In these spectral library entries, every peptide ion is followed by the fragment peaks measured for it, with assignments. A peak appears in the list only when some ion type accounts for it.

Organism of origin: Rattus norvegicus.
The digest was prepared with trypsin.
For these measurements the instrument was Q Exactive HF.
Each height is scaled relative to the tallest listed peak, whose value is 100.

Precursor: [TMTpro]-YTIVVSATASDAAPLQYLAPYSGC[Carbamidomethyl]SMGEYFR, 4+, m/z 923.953
120.081 = 4 = immonium F, 136.076 = 13 = immonium Y, 169.097 = 4 = int. AP, 173.092 = 2 = int. AT, 175.119 = 4 = y1, 183.149 = 6 = int. PL-CO,
211.144 = 5 = int. PL, 233.129 = 7 = int. PY-CO, 261.124 = 3 = int. PY, 274.103 = 2 = int. ASD, 277.155 = 2 = int. YL, 292.129 = 2 = int. QY,
305.215 = 2 = intact tag, 322.187 = 2 = y2, 339.203 = 26 = int. PLQ, 348.156 = 2 = int. PYS, 405.214 = 3 = int. LQY, 410.241 = 2 = int. APLQ,
468.278 = 3 = b1, 485.251 = 4 = y3, 502.267 = 8 = int. PLQY, 551.316 = 2 = b2-H2O, 569.326 = 7 = b2, 615.351 = 5 = int. PLQYL,
654.416 = 2 = a3, 664.399 = 5 = b3-H2O, 671.316 = 5 = y5, 682.410 = 45 = b3, 686.388 = 6 = int. PLQYLA, 781.479 = 74 = b4,
802.356 = 5 = y6, 880.547 = 44 = b5, 889.387 = 6 = y7, 949.570 = 17 = b6-H2O, 967.580 = 15 = b6, 1020.606 = 13 = b7-H2O,
1038.617 = 4 = b7, 1049.418 = 4 = y8, 1106.440 = 13 = y9, 1121.653 = 13 = b8-H2O, 1139.662 = 10 = b8, 1192.690 = 12 = b9-H2O,
1193.473 = 22 = y10, 1210.703 = 2 = b9, 1279.719 = 3 = b10-H2O, 1356.536 = 9 = y11, 1394.750 = 4 = b11-H2O, 1412.767 = 2 = b11,
1435.575 = 6 = y12-H2O, 1453.589 = 100 = y12, 1465.788 = 8 = b12-H2O, 1483.801 = 5 = b12, 1506.610 = 2 = y13-H2O, 1524.626 = 29 = y13,
1536.824 = 13 = b13-H2O, 1554.835 = 8 = b13, 1637.710 = 9 = y14, 1800.773 = 6 = y15, 2056.097 = 2 = b17, 2138.963 = 2 = y18
Certainty: very high, 99%

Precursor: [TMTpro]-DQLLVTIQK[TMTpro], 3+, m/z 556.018
173.128 = 1 = int. VT-CO, 183.113 = 4 = int. VT-H2O, 185.165 = 2 = int. LV-CO, 187.144 = 14 = int. TI-CO, 197.128 = 1 = int. TI-H2O, 201.123 = 4 = int. VT,
213.160 = 1 = int. LV, 215.139 = 3 = int. TI, 226.163 = 1 = y1++, 242.150 = 1 = int. QL, 296.197 = 5 = int. LVT-H2O, 305.214 = 8 = intact tag,
314.208 = 1 = int. LVT, 420.241 = 8 = b1, 451.320 = 39 = y1, 520.305 = 3 = a2, 548.300 = 49 = b2, 561.370 = 5 = y2-H2O,
562.352 = 23 = y2-NH3, 579.379 = 45 = y2, 633.390 = 11 = a3, 661.384 = 100 = b3, 692.464 = 14 = y3, 746.474 = 6 = a4,
774.468 = 65 = b4, 793.511 = 16 = y4, 845.544 = 1 = a5, 873.536 = 12 = b5, 892.579 = 4 = y5, 956.574 = 21 = b6-H2O,
974.584 = 8 = b6
Certainty: very high, 99%

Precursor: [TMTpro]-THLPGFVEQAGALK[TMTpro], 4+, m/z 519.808
110.071 = 3 = immonium H, 120.081 = 5 = immonium F, 155.082 = 9 = int. PG, 157.134 = 5 = int. AL-CO, 172.108 = 2 = int. QA-CO, 185.129 = 1 = int. AL,
200.103 = 4 = int. QA, 229.118 = 2 = int. VE, 240.098 = 6 = int. EQ-H2O, 257.125 = 1 = int. QAG, 258.109 = 3 = int. EQ, 302.150 = 15 = int. PGF,
305.215 = 4 = intact tag, 401.218 = 7 = int. PGFV, 406.262 = 6 = b1, 451.320 = 100 = y1, 515.326 = 4 = a2, 525.310 = 3 = b2-H2O,
530.261 = 11 = int. PGFVE, 543.321 = 43 = b2, 564.404 = 51 = y2, 628.410 = 12 = a3, 635.441 = 9 = y3, 638.395 = 1 = b3-H2O,
656.405 = 85 = b3, 658.320 = 6 = int. PGFVEQ, 692.463 = 19 = y4, 753.457 = 3 = b4, 763.500 = 6 = y5, 810.479 = 24 = b5,
929.553 = 41 = a6, 957.548 = 67 = b6, 1028.623 = 17 = a7, 1056.616 = 55 = b7, 1157.664 = 5 = a8, 1185.659 = 70 = b8,
1285.724 = 6 = a9, 1295.703 = 5 = b9-H2O, 1313.717 = 39 = b9, 1366.741 = 2 = b10-H2O, 1384.755 = 12 = b10, 1413.779 = 1 = a11,
1424.750 = 5 = b11-NH3, 1441.776 = 13 = b11
Certainty: very high, 99%

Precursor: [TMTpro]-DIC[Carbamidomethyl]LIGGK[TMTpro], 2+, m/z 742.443
305.214 = 11 = intact tag, 387.206 = 2 = int. IC[Carbamidomethyl]L, 420.241 = 33 = b1, 451.320 = 14 = y1, 505.330 = 4 = a2, 508.341 = 13 = y2,
533.325 = 12 = b2, 565.363 = 46 = y3, 665.362 = 6 = a3, 678.447 = 21 = y4, 693.356 = 33 = b3, 733.440 = 2 = precursor-H2O++,
778.446 = 13 = a4, 791.531 = 10 = y5, 806.440 = 45 = b4, 891.530 = 6 = a5, 919.524 = 35 = b5, 951.562 = 14 = y6,
976.546 = 10 = b6, 1033.567 = 5 = b7, 1064.645 = 11 = y7, 1483.877 = 100 = precursor
Certainty: very high, 99%

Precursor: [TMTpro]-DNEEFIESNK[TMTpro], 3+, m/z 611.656
120.081 = 62 = immonium F, 189.087 = 1 = int. ES-CO, 199.071 = 2 = int. ES-H2O, 202.082 = 1 = int. SN, 215.139 = 3 = int. IE-CO, 217.082 = 1 = int. ES,
233.165 = 5 = int. FI-CO, 241.082 = 2 = int. EE-H2O, 243.134 = 3 = int. IE, 259.092 = 1 = int. EE, 261.160 = 2 = int. FI, 305.214 = 12 = intact tag,
420.241 = 6 = b1, 451.320 = 22 = y1, 534.285 = 9 = b2, 548.336 = 4 = y2-NH3, 565.363 = 15 = y2, 634.386 = 1 = y3-H2O,
635.331 = 4 = a3, 635.370 = 4 = y3-NH3, 646.299 = 2 = b3-NH3, 652.395 = 30 = y3, 663.327 = 30 = b3, 763.427 = 6 = y4-H2O,
774.356 = 1 = b4-H2O, 775.343 = 3 = b4-NH3, 781.438 = 23 = y4, 792.369 = 100 = b4, 894.521 = 4 = y5, 911.443 = 15 = a5,
921.426 = 2 = b5-H2O, 922.413 = 1 = b5-NH3, 939.438 = 61 = b5, 1024.526 = 1 = a6, 1052.522 = 5 = b6
Certainty: very high, 99%

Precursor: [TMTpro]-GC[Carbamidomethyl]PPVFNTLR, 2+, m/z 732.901
120.081 = 2 = immonium F, 158.092 = 1 = y1-NH3, 175.119 = 10 = y1, 271.176 = 2 = y2-NH3, 288.203 = 2 = y2, 294.181 = 2 = int. PPV,
305.215 = 2 = intact tag, 362.236 = 5 = b1, 389.251 = 1 = y3, 441.250 = 2 = int. PPVF, 486.267 = 2 = y4-NH3, 494.272 = 6 = a2,
503.294 = 1 = y4, 522.266 = 15 = b2, 555.293 = 2 = int. PPVFN, 619.319 = 1 = b3, 633.336 = 1 = y5-NH3, 650.362 = 2 = y5,
656.342 = 1 = int. PPVFNT, 723.898 = 2 = precursor-H2O++, 787.444 = 4 = a5, 815.440 = 9 = b5, 846.483 = 4 = y7, 926.509 = 9 = y8-NH3,
943.536 = 26 = y8, 962.509 = 3 = b6, 1076.551 = 2 = b7, 1103.567 = 5 = y9, 1159.586 = 5 = b8-H2O, 1177.594 = 1 = b8,
1464.795 = 100 = precursor
Certainty: very high, 99%